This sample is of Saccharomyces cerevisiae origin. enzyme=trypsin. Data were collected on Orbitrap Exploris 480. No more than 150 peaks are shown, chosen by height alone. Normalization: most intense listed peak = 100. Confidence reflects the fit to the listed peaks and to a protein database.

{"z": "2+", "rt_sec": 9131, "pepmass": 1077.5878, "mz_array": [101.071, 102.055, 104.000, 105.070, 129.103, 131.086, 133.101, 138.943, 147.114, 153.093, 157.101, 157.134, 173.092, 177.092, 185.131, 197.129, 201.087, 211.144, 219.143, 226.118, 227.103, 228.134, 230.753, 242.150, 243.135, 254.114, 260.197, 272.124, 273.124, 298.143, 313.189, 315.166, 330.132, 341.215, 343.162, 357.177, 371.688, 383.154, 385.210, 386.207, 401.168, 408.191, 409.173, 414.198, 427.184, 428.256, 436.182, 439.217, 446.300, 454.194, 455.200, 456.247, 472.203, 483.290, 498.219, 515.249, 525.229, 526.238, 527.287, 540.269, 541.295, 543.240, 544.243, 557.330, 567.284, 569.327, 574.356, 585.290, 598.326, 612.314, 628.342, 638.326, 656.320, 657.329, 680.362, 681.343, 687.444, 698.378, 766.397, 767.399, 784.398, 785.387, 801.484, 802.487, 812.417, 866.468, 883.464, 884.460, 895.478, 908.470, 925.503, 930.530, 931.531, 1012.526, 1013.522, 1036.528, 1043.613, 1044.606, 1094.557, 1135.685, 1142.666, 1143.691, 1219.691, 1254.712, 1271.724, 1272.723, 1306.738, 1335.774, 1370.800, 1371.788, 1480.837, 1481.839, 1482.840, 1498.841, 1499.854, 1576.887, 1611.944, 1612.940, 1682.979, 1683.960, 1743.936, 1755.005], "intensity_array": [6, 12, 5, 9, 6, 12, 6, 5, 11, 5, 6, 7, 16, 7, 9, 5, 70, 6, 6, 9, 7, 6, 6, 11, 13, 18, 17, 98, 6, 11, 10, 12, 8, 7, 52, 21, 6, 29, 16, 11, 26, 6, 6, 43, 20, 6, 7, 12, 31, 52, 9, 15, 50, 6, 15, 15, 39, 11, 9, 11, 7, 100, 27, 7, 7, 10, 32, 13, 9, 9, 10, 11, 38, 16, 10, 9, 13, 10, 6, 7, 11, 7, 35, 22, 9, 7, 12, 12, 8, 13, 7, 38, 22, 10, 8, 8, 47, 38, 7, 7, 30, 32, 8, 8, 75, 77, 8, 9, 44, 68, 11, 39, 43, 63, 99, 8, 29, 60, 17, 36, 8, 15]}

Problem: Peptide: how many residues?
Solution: Number of residues: 20.

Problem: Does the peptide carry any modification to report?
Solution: No modification to report.

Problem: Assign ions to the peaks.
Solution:
imm. Q 101.071
a1 102.055
y1-H2O 129.103
y1 147.114
a2 173.092
b2 201.087
int(QV) 228.134
int(IQ) 242.150
int(LE) 243.135
b3-H2O 254.114
y2 260.197
b3 272.124
int(AIQ) 313.189
int(QSV) 315.166
int(AAEA) 343.162
int(QVE) 357.177
b4-H2O 383.154
int(EAAI) 385.210
b4 401.168
y4 446.300
b5-H2O 454.194
b5-H2O 13C 455.200
int(QVEV) 456.247
b5 472.203
a6 515.249
b6-H2O 525.229
b6 543.240
b6 13C 544.243
y5-NH3 557.330
y5 574.356
b7-H2O 638.326
b7 656.320
b7 13C 657.329
y6 687.444
b8 784.398
y7 801.484
y7 13C 802.487
b9 883.464
b9 13C 884.460
y8 930.530
y8 13C 931.531
y9 1043.613
b11-NH3 1094.557
y10 1142.666
y11-NH3 1254.712
y11 1271.724
y11 13C 1272.723
y12 1370.800
y13-H2O 1480.837
y13-NH3 1481.839
y13-NH3 13C 1482.840
y13 1498.841
y13 13C 1499.854
y14 1611.944
y15 1682.979

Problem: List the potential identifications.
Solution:
* EAAEAAIQVEVLENLQSVLK (confidence 0.99)

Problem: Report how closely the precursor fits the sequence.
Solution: Against the calculated m/z of 1077.5863, the error is +1.4 ppm.

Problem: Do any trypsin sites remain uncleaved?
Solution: No site was missed.

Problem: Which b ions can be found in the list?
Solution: b2, b3, b4, b5, b6, b7, b8 and b9.